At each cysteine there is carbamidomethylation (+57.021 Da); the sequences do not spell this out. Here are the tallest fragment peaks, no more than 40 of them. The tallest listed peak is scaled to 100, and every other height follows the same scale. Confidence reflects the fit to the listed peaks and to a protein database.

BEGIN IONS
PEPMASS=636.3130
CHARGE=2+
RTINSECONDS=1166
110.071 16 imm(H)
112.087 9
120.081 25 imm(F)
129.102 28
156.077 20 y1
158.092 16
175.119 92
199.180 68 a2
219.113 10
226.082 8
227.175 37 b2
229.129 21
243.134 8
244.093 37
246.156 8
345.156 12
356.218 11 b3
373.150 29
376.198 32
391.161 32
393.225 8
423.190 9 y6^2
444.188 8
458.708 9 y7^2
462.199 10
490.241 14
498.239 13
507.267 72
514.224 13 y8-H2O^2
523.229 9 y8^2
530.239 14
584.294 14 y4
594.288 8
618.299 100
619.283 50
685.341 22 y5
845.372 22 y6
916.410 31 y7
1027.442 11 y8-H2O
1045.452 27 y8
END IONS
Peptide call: LLEACTFH[Oxidation]KH [70%] or none of these [30%]
Precursor neutral mass: 1270.611 Da

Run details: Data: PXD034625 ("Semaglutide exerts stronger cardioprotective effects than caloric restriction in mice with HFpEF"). The specimen is from Mus musculus. Sample details: material: blood plasma. For digestion, trypsin was used. Acquired with HCD fragmentation.